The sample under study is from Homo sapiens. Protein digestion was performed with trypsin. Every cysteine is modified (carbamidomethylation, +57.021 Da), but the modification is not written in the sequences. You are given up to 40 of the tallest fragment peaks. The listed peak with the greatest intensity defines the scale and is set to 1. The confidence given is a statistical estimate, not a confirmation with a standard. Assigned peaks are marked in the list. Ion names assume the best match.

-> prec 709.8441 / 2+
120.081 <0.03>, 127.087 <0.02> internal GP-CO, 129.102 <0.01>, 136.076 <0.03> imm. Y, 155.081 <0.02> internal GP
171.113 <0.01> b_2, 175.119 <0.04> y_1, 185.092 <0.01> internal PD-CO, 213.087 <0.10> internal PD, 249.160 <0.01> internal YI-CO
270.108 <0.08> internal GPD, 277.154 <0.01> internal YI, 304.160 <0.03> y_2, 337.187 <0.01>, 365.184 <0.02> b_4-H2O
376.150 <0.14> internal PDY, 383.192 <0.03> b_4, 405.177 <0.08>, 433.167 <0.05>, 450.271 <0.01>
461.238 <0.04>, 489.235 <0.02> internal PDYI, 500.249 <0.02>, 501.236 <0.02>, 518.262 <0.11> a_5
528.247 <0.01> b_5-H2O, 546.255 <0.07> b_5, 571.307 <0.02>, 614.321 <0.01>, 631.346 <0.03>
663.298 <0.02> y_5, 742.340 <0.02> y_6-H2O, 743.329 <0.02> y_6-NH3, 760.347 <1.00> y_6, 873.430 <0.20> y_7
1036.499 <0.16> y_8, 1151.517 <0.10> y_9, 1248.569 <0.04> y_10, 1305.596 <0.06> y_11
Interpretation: IGPDYIPTEEER
Confidence in the match: confident, 99%
Modifications: none
Elemental formula: C62H95N15O23
Calculated monoisotopic mass: 1417.6725 Da
Bonds covered: 9 of 11
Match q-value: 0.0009
Source protein: OCIA domain-containing protein 1 (OCIAD1, Q9NX40)
Neutral mass: 1417.674 Da